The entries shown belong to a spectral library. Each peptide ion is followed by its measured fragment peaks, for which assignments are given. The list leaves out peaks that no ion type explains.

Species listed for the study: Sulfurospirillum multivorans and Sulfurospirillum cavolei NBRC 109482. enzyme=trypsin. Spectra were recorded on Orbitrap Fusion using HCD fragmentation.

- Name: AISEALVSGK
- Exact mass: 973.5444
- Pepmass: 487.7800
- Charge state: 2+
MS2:
102.055 <113> <Imm-E>
129.102 <598> <y1-H2O>
130.086 <129> <y1-NH3>
147.113 <191> <y1>
157.134 <1000> <a2>
185.128 <255> <b2>
288.119 <105> <internal SEA>
291.166 <211> <y3>
390.235 <111> <y4>
401.203 <107> <b4>
574.356 <219> <y6>
790.432 <785> <y8>
Posterior probability: 99%

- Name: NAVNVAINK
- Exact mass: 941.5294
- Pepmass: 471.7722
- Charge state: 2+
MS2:
129.102 <850> <y1-H2O>
130.086 <253> <y1-NH3>
147.113 <497> <y1>
157.134 <540> <internal AI-CO>
158.093 <1000> <a2>
185.129 <322> <internal AI>
186.088 <677> <b2>
214.119 <286> <internal VN>
261.156 <492> <y2>
268.129 <122> <b3-NH3>
285.156 <665> <b3>
313.187 <172> <internal VNV>
374.240 <267> <y3>
384.224 <183> <internal AVNV>
398.240 <127> <internal NVAI>
445.277 <394> <y4>
544.346 <193> <y5>
658.390 <677> <y6>
757.458 <530> <y7>
Posterior probability: 99%

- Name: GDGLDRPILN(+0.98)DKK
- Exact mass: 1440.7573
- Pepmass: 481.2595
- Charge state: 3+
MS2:
129.102 <1000> <y1-H2O>
130.086 <249> <y1-NH3>
145.061 <451> <a2>
147.113 <495> <y1>
173.056 <687> <b2>
230.077 <199> <b3>
244.130 <119> <y4-H2O++>
257.198 <124> <y2-H2O>
272.136 <88> <internal DR>
275.208 <842> <y2>
390.235 <341> <y3>
442.242 <113> <internal GLDR>
492.797 <239> <y8++>
505.263 <397> <y4>
541.305 <117> <y9-H2O++>
550.310 <804> <y9++>
596.280 <113> <b6-H2O>
606.853 <193> <y10++>
618.348 <287> <y5>
626.358 <123> <y11-H2O++>
635.364 <855> <y11++>
828.485 <108> <y7>
Posterior probability: 99%

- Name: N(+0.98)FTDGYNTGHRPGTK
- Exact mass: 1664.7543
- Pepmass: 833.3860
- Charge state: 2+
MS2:
120.081 <95> <Imm-F>
129.102 <117> <y1-H2O>
235.108 <450> <a2>
263.103 <323> <b2>
364.150 <140> <b3>
402.235 <823> <y4>
461.167 <101> <b4-H2O>
479.178 <100> <b4>
558.336 <399> <y5>
585.294 <85> <y11-H2O++>
594.300 <1000> <y11++>
651.813 <252> <y12++>
671.268 <90> <a6>
693.331 <117> <y13-H2O++>
693.828 <123> <y13-NH3++>
695.396 <227> <y6>
699.262 <92> <b6>
702.337 <618> <y13++>
752.417 <492> <y7>
760.333 <83> <b14++>
760.831 <95> <b14++ 13C>
766.867 <160> <y14-H2O++>
775.872 <720> <y14++>
824.380 <540> <parent-H2O++>
824.876 <878> <parent-NH3++>
853.465 <315> <y8>
950.483 <82> <y9-NH3>
967.508 <636> <y9>
1108.434 <107> <b10>
1130.571 <171> <y10>
1187.592 <395> <y11>
1264.535 <352> <b11>
1302.620 <218> <y12>
1403.668 <117> <y13>
Posterior probability: 99%